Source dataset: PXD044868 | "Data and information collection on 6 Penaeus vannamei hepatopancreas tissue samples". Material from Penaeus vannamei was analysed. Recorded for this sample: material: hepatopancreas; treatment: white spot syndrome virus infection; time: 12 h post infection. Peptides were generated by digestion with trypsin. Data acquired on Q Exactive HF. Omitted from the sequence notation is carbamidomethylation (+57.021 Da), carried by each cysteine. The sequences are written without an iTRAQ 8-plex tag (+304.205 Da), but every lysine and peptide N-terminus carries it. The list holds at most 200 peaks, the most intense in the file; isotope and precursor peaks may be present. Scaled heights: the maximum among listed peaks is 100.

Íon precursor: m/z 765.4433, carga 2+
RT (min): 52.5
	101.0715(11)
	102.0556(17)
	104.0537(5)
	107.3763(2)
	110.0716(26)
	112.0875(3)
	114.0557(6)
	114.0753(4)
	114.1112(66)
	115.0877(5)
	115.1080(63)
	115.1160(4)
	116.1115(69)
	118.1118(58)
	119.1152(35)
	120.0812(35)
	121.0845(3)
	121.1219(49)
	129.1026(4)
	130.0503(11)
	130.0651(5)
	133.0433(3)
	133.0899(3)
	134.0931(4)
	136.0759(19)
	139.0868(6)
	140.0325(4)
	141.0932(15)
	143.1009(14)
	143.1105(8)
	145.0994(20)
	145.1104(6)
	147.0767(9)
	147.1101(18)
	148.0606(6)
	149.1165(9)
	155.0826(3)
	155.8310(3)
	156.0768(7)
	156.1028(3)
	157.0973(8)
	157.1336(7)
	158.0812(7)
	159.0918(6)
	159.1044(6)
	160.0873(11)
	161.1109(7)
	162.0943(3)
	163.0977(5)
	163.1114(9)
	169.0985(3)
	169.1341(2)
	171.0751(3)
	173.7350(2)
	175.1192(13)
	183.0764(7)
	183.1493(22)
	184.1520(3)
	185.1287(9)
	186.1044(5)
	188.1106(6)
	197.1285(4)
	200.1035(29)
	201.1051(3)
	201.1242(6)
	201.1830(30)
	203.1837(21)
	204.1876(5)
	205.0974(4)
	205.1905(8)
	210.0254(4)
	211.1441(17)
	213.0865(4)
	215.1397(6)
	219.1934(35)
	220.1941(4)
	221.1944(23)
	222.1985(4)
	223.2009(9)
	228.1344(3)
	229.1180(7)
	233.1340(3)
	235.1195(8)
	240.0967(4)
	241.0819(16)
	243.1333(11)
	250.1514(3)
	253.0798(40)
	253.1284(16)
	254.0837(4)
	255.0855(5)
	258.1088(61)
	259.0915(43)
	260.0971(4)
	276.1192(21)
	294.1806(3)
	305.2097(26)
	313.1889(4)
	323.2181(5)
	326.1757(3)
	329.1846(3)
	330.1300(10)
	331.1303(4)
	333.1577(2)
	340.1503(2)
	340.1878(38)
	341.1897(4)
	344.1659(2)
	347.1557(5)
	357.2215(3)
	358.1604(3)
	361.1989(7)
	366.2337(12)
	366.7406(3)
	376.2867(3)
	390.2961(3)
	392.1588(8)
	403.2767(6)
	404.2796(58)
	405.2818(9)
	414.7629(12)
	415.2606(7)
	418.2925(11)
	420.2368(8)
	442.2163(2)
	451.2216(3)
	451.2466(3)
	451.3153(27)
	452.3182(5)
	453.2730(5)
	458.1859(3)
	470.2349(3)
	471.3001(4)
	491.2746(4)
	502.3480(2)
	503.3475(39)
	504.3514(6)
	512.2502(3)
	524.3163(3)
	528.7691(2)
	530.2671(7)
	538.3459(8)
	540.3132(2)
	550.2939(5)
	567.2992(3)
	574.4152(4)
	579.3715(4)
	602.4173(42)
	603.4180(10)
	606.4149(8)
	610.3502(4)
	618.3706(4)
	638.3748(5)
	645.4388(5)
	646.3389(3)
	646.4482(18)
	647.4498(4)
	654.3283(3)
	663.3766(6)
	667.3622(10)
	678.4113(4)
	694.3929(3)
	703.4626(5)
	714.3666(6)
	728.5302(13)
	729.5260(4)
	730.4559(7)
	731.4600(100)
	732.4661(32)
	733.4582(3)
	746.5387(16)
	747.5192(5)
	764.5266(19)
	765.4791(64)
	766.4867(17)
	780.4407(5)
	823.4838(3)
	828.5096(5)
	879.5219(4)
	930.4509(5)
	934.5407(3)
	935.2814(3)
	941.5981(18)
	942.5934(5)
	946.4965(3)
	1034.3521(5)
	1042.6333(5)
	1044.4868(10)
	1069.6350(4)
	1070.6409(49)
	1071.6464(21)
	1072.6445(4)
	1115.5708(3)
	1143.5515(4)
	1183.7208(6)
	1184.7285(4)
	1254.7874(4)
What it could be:
1. VVVEPLELAQE: 99%
Modified residues: only the fixed ones
Calculated monoisotopic mass: 1528.8655 Da
Error: +4.3 ppm
Matched intensity: 46%
Backbone bonds with an ion: 10 of 10
Order not shown by the fragments: none
Ion assignments:
148.0606 y1
276.1192 y2
347.1557 y3
404.2796 b1
503.3475 b2
602.4173 b3
731.4600 b4
828.5096 b5
941.5981 b6
1070.6409 b7
1183.7208 b8
130.0503 y1-H2O
258.1088 y2-H2O
259.0915 y2-NH3
330.1300 y3-NH3
376.2867 a1
574.4152 a3
703.4626 a4
313.1889 internal-LAQ
340.1878 internal-EPL
453.2730 internal-PLEL
101.0715 imm(Q)
102.0556 imm(E)
305.2097 whole tag
114.1112 reporter
115.1080 reporter
115.1160 reporter
116.1115 reporter
118.1118 reporter
119.1152 reporter
121.1219 reporter
260.0971 y2-NH3+i
331.1303 y3-NH3+i
341.1897 internal-EPL+i
405.2818 b1+i
504.3514 b2+i
603.4180 b3+i
732.4661 b4+i
942.5934 b6+i
1071.6464 b7+i
1072.6445 b7+2i
1184.7285 b8+i